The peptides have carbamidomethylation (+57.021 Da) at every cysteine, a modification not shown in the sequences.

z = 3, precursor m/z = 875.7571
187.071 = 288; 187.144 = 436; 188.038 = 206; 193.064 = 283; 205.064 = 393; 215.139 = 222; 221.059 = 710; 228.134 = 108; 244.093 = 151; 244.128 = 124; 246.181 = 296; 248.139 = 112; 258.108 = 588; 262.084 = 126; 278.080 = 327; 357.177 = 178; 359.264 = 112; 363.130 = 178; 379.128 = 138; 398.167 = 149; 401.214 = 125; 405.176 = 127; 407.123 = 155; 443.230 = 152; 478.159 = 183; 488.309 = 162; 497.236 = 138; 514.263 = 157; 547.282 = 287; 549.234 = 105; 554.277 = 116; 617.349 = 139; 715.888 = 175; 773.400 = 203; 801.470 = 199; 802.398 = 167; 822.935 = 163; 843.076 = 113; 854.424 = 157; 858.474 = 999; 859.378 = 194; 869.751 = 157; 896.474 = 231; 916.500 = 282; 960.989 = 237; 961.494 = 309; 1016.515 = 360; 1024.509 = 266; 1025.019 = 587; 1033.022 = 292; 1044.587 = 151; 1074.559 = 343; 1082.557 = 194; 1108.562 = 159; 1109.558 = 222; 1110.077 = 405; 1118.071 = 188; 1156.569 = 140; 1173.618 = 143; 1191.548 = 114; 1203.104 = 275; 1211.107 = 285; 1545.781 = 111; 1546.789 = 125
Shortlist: {"GM[Dioxidation]GEAVQEFVDKEEKDAIEELVK": "90%"}
Protein match: Double-strand break repair protein MRE11 (MRE11, P49959) | Position in protein: 453-475
Interpreted peaks: 221.059 [b2]; 258.108 [internal QE]; 1025.019 [y17(2+)]; 1110.077 [y19(2+)]; 1016.515 [y17-17(2+)]; 1074.559 [y18(2+)]; 278.080 [b3]; 961.494 [y16(2+) iso1]; 246.181 [y2]; 187.071 [internal GE]; 193.064 [a2]; 916.500 [y8]; 1203.104 [y21(2+)]; 960.989 [y16(2+)]; 896.474 [y15(2+)]; 773.400 [y13(2+)]; 801.470 [y7]; 478.159 [b5]; 357.177 [internal VQE]; 715.888 [y12(2+)]; 822.935 [y14(2+)]; 488.309 [y4]; 869.751 [parent-18(3+)]; 407.123 [b4]; 1044.587 [y9]; 617.349 [y5]; 379.128 [a4]; 405.176 [internal QEF]; 1546.789 [y13 iso1]; 244.128 [internal DK]; 359.264 [y3]; 1545.781 [y13]; 228.134 [internal VQ]

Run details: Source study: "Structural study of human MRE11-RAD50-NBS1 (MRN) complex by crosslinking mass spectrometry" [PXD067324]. In terms of species, the sample is from Homo sapiens. Sample details: material: purified recombinant MRN complex with ATM and DNA; strain: Expi293F (expression host); treatment: BS3 crosslinking with 80 bp dsDNA, ATP and ATM; extract: in-gel trypsin digest. The peptides come from proteins digested with trypsin. The data come from Orbitrap Exploris 480. These are deconvoluted peaks, so an ion of higher charge, the precursor included, can appear at its 1+ m/z.